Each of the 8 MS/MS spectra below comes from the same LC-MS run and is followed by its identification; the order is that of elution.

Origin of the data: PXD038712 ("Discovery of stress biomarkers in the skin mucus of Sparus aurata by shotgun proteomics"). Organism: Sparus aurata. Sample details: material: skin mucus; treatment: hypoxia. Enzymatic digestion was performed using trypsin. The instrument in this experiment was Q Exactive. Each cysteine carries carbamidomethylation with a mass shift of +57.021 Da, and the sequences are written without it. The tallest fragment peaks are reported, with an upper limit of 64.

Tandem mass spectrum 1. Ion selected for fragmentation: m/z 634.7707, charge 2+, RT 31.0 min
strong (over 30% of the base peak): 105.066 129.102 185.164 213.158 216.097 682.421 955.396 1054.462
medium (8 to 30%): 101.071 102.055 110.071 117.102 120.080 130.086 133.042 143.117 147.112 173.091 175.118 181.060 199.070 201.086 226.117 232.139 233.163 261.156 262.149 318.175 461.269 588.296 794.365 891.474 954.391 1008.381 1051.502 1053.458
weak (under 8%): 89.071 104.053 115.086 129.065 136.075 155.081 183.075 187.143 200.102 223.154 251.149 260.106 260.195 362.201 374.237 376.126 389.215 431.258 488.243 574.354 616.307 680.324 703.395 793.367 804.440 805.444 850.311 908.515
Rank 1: FISAADDDSDGR
Posterior probability: 90%
Share of listed intensity explained: 11% | Cleavages seen: 4 of 11 | Organism: Sparus aurata | Precursor neutral mass: 1267.527 Da
Peak annotations:
  120.080 Imm-F
  175.118 y1
  232.139 y2
  233.163 a2
  261.156 b2
  850.311 y8
  1008.381 y10
Probable second peptide in the scan: SQCSTEISNLK (2+, m/z 633.80): y1 147.112, b2 216.097, y2 260.195, y3 374.237, b3 376.126, y4 461.269, y5 574.354, y6 703.395, y7 804.440, y8 891.474, y9 1051.502

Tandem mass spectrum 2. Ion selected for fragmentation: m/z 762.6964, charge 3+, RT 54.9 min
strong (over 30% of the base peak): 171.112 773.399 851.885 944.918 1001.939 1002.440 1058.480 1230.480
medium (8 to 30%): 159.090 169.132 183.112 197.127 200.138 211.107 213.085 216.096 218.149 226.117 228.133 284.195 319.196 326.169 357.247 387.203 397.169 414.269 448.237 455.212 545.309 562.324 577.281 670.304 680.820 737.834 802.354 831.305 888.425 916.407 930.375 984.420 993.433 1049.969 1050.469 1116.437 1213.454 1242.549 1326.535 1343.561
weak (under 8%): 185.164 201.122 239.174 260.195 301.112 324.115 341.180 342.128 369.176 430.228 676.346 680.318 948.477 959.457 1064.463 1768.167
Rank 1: AVLNGEVEDRDEADPVEETAK
Posterior probability: 99%
Share of listed intensity explained: 70% | Cleavages seen: 16 of 20 | Organism: Sparus aurata | Precursor neutral mass: 2285.067 Da
Peak annotations:
  169.132 internal-PV-CO
  171.112 b2
  197.127 internal-PV
  200.138 y2-H2O
  201.122 y2-NH3
  213.085 internal-DP
  218.149 y2
  228.133 internal-LN
  284.195 b3
  301.112 internal-NGE
  319.196 y3
  326.169 internal-PVE
  387.203 y7^2
  430.228 y4-H2O
  448.237 y4
  455.212 internal-PVEE
  577.281 y5
  676.346 y6
  680.318 y12^2
  737.834 y13^2
  773.399 y7
  802.354 y14^2
  851.885 y15^2
  888.425 y8
  916.407 y16^2
  944.918 y17^2
  959.457 y9
  993.433 y18-NH3^2
  1001.939 y18^2
  1002.440 y18^2 M+1
  1049.969 y19-NH3^2
  1050.469 y19-NH3^2 M+1
  1058.480 y19^2

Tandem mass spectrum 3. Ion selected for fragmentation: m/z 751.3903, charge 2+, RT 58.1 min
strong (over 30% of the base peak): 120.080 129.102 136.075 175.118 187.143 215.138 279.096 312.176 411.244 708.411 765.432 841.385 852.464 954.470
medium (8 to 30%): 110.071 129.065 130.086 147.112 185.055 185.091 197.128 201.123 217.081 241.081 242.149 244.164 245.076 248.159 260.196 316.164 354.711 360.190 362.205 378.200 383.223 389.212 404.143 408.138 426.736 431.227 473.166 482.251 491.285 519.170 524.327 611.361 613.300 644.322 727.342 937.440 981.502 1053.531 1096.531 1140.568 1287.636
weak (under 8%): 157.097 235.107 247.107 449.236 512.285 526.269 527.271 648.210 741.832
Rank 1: TLFSVINNSHNQK
Posterior probability: 99%
Share of listed intensity explained: 39% | Cleavages seen: 10 of 12 | Organism: Sparus aurata | Precursor neutral mass: 1500.766 Da
Peak annotations:
  110.071 Imm-H
  120.080 Imm-F
  129.102 y1-H2O
  130.086 y1-NH3
  147.112 y1
  187.143 a2
  197.128 b2-H2O
  215.138 b2
  362.205 b3
  389.212 y3
  431.227 b4-H2O
  449.236 b4
  526.269 y4
  527.271 y9^2
  613.300 y5
  644.322 y11^2
  727.342 y6
  841.385 y7
  937.440 y8-NH3
  954.470 y8
  1053.531 y9
  1096.531 b10-NH3
  1140.568 y10
  1287.636 y11

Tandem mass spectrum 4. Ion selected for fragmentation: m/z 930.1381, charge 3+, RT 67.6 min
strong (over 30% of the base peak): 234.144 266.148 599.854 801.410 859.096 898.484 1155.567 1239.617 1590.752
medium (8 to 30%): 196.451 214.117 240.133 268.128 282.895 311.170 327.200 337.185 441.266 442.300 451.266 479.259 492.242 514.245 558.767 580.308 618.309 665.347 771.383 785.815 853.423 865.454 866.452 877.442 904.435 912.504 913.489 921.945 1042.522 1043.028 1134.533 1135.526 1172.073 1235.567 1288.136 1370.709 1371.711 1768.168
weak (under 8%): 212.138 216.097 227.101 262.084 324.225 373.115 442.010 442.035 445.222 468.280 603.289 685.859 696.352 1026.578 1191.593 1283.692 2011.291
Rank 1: AAAPPAPEPAAASSSAASGAEKPPLLEDSK
Posterior probability: 90%
Share of listed intensity explained: 48% | Cleavages seen: 8 of 29 | Organism: Sparus aurata | Precursor neutral mass: 2787.392 Da
Peak annotations:
  214.117 b3
  216.097 internal-ASG
  234.144 y2
  240.133 internal-AAP
  266.148 internal-APP
  311.170 b4
  324.225 internal-PLL
  337.185 internal-AAPP
  451.266 a6
  479.259 b6
  492.242 internal-PPAPE
  665.347 internal-PPLLED
  685.859 y13^2
  859.096 y27^3
  898.484 y8
  1026.578 y9
  1042.522 y22^2
  1043.028 y22^2 M+1
  1155.567 y24^2
  1239.617 y26^2
  1288.136 y27^2
  1370.709 y13
  1371.711 y13 M+1

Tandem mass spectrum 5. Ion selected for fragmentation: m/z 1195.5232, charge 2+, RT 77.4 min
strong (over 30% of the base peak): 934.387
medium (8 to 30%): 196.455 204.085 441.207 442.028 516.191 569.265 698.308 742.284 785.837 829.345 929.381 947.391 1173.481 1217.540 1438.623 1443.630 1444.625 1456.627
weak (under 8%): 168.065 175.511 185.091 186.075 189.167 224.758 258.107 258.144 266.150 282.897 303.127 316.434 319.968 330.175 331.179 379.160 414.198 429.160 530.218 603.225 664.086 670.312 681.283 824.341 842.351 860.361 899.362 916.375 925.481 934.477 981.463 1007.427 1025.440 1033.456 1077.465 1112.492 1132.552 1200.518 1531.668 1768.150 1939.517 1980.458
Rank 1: SGISSPSDESPEPSVPASGQQEMS
Posterior probability: 90%
Share of listed intensity explained: 55% | Cleavages seen: 6 of 23 | Organism: Sparus aurata | Precursor neutral mass: 2389.032 Da
Peak annotations:
  185.091 internal-SP
  258.107 internal-QE
  258.144 b3
  414.198 b5-H2O
  429.160 internal-PSDE
  441.207 internal-PASGQ
  516.191 internal-PSDES
  569.265 internal-PASGQQ
  842.351 b9-H2O
  860.361 b9
  916.375 y9-H2O
  929.381 b10-H2O
  934.387 y9
  947.391 b10
  1033.456 y10
  1173.481 b12
  1200.518 y12-NH3
  1217.540 y12
  1438.623 b15-H2O
  1443.630 y14
  1444.625 y14 M+1
  1456.627 b15

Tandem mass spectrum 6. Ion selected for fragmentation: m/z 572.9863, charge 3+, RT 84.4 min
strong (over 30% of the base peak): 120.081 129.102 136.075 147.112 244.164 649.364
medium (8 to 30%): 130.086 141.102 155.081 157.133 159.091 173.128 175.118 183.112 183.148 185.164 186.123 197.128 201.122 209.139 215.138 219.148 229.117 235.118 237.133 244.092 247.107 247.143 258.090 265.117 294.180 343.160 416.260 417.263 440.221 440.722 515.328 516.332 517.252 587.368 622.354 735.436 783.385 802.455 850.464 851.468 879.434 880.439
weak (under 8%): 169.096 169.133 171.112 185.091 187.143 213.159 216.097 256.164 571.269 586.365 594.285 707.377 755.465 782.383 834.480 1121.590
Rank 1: HVFVLSEAGKPIYTR
Posterior probability: 90%
Share of listed intensity explained: 31% | Cleavages seen: 5 of 14 | Organism: Sparus aurata | Precursor neutral mass: 1715.937 Da
Peak annotations:
  120.081 Imm-F
  136.075 Imm-Y
  175.118 y1
  209.139 a2
  237.133 b2
  649.364 y5
  834.480 y7
  1121.590 y10

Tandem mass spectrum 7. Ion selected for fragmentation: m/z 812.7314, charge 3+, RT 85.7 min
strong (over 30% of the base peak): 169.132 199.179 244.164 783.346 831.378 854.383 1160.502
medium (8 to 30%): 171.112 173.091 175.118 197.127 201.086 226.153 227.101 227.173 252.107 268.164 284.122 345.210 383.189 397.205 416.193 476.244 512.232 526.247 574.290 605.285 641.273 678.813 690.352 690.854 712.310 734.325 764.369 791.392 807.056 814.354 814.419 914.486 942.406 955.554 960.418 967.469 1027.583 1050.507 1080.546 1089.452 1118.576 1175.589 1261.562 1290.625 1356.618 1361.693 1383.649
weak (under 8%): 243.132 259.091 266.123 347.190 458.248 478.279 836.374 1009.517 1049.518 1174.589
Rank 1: LIPGEVEEAAAPVAEEPEENNTK
Posterior probability: 90%
Share of listed intensity explained: 43% | Cleavages seen: 10 of 22 | Organism: Sparus aurata | Precursor neutral mass: 2435.172 Da
Peak annotations:
  173.091 y3-NH3^2
  199.179 a2
  227.173 b2
  268.164 internal-IPG
  284.122 internal-PGE
  383.189 internal-PGEV
  397.205 internal-IPGE
  416.193 y7^2
  476.244 y4
  512.232 internal-PGEVE
  526.247 internal-PVAEE
  605.285 y5
  641.273 internal-PGEVEE
  678.813 y12^2
  734.325 y6
  807.056 precursor-NH3^3
  814.354 y7-NH3
  831.378 y7
  942.406 y8-H2O
  960.418 y8
  1009.517 b10
  1080.546 b11
  1089.452 y9
  1160.502 y10
  1356.618 y12

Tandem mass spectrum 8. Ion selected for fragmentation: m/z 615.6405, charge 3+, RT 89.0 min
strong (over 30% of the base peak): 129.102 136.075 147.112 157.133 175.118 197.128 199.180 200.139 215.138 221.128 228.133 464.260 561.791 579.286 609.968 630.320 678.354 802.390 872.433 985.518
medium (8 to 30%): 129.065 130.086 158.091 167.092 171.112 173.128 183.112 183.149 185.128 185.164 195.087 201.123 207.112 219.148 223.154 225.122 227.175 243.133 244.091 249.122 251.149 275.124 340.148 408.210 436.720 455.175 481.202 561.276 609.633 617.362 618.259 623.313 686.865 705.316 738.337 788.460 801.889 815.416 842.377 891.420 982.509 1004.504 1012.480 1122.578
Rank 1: ELDDIHHIGHVDAAFR
Posterior probability: 99%
Share of listed intensity explained: 58% | Cleavages seen: 11 of 15 | Organism: Sparus aurata | Precursor neutral mass: 1843.900 Da
Peak annotations:
  158.091 y1-NH3
  167.092 internal-GH-CO
  171.112 internal-IG
  175.118 y1
  195.087 internal-GH
  215.138 a2
  223.154 internal-IH-CO
  225.122 b2-H2O
  243.133 b2
  251.149 internal-IH
  275.124 internal-HH
  340.148 b3-H2O
  408.210 y7^2
  436.720 y8^2
  455.175 b4-H2O
  464.260 y4
  481.202 internal-DDIH
  561.276 y5-H2O
  561.791 y10^2
  579.286 y5
  609.633 precursor-H2O^3
  609.968 precursor-NH3^3
  630.320 y11^2
  678.354 y6
  686.865 y12^2
  705.316 b6-H2O
  801.889 y14^2
  802.390 y14^2 M+1
  815.416 y7
  842.377 b7-H2O
  872.433 y8
  985.518 y9
  1012.480 b9-H2O
  1122.578 y10